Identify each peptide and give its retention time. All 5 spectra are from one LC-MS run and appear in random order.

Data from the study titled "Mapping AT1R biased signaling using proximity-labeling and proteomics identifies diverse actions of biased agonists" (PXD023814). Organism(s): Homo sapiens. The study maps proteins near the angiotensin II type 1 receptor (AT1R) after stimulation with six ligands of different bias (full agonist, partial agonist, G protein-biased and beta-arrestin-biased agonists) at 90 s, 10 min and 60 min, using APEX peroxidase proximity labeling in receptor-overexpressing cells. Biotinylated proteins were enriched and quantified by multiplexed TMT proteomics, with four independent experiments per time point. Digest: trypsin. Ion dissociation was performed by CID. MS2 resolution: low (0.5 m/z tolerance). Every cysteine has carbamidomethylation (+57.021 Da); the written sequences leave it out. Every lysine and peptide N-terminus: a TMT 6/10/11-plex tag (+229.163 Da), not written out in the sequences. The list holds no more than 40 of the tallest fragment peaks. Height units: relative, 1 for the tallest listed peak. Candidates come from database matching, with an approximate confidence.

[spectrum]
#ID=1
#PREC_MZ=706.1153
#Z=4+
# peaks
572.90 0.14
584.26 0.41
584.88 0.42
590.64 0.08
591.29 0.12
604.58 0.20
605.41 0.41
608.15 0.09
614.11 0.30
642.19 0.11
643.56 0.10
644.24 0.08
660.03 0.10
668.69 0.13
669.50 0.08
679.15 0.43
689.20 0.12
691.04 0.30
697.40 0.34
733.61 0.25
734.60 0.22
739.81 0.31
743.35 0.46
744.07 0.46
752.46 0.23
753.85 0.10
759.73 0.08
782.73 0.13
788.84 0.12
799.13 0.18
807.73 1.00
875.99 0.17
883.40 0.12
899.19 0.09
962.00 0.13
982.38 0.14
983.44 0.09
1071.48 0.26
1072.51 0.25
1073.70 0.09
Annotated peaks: 644.24 y5 | 982.38 y9 | 643.56 y11^2 | 679.15 y12^2 | 743.35 y13^2 | 807.73 y14^2 | 875.99 y15^2 | 584.26 y15^3 | 962.00 y17^2 | 739.81 y19^3 | 605.41 b3 | 752.46 b4 | 1071.48 b7 | 733.61 b10^2 | 883.40 b21^3 | 983.44 y9 M+1
Candidate: VFEFFGDHQEAFRPGAIVSPWR
Probability: 0.99
RT: 80.6 min

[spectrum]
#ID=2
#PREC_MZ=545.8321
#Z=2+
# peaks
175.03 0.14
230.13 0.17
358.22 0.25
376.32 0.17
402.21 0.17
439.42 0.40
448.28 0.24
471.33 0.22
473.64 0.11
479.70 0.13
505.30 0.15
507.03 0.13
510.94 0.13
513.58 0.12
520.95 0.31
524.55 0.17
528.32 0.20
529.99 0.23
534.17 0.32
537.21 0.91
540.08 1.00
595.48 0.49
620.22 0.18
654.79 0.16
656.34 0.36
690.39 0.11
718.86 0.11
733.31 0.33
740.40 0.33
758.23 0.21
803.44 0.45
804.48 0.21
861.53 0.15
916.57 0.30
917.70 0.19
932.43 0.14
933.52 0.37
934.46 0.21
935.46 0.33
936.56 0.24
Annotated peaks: 175.03 y1 | 620.22 y5 | 733.31 y6 | 358.22 b1 | 471.33 b2 | 528.32 b3 | 656.34 b4 | 803.44 b5 | 916.57 b6 | 537.21 precursor-H2O^2 | 804.48 b5 M+1 | 917.70 b6 M+1
Candidate: QIGQFLR
Probability: 0.98
RT: 27.2 min

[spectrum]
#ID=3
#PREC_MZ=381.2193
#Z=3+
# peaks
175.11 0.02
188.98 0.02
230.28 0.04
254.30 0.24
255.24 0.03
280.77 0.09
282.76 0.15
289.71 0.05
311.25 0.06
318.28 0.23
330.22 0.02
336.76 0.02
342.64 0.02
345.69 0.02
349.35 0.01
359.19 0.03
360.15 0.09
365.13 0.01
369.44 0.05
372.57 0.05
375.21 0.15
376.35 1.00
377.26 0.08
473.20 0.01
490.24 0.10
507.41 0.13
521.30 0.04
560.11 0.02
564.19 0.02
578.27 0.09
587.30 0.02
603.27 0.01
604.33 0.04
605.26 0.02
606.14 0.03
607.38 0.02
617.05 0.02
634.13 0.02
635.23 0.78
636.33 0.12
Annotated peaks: 376.35 y1 | 507.41 y2 | 254.30 y2^2 | 564.19 y3 | 282.76 y3^2 | 311.25 y4^2 | 521.30 b3 | 578.27 b4 | 289.71 b4^2 | 635.23 b5 | 318.28 b5^2 | 359.19 y1-NH3 | 490.24 y2-NH3 | 604.33 y4-NH3 | 280.77 b4-H2O^2 | 377.26 y1 M+1 | 636.33 b5 M+1
Candidate: GFSGGMK
Probability: 0.95
RT: 12.2 min

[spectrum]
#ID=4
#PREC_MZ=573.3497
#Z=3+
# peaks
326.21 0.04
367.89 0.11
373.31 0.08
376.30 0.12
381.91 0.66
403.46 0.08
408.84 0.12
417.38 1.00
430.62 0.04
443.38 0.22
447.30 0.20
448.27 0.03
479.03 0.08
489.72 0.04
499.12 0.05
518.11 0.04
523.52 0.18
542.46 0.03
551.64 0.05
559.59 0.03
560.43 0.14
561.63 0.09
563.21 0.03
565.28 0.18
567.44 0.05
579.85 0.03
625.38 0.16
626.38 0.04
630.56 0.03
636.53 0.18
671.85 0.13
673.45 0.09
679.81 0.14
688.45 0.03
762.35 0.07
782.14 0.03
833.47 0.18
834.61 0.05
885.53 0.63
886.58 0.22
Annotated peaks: 376.30 y1 | 447.30 y2 | 560.43 y3 | 673.45 y4 | 885.53 y6 | 443.38 y6^2 | 479.03 y7^2 | 403.46 y9^3 | 688.45 y11^2 | 625.38 b4 | 762.35 b5 | 381.91 b5^2 | 833.47 b6 | 417.38 b6^2 | 523.52 b8^2 | 579.85 b9^2 | 636.53 b10^2 | 671.85 b11^2 | 542.46 y3-H2O | 448.27 y2 M+1 | 626.38 b4 M+1 | 834.61 b6 M+1 | 886.58 y6 M+1
Candidate: LPANHAPDILAK
Probability: 0.99
RT: 35.4 min

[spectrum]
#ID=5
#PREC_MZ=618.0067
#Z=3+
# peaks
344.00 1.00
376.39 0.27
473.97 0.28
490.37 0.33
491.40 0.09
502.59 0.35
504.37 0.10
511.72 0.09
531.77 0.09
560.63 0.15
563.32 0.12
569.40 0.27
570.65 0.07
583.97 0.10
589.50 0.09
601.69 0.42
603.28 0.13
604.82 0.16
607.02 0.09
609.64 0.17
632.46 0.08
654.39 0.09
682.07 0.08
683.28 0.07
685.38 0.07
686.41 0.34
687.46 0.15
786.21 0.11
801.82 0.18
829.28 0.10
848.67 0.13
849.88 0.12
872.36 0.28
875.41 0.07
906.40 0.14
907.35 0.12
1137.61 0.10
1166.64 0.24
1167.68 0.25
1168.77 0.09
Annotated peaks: 376.39 y1 | 490.37 y2 | 589.50 y3 | 686.41 y4 | 344.00 y4^2 | 473.97 y6^2 | 531.77 y7^2 | 654.39 y9^2 | 906.40 b5 | 502.59 b6^2 | 1166.64 b7 | 583.97 b7^2 | 632.46 b8^2 | 682.07 b9^2 | 491.40 y2 M+1 | 687.46 y4 M+1
Candidate: WEFVDPYPVNK
Probability: 0.99
RT: 62.6 min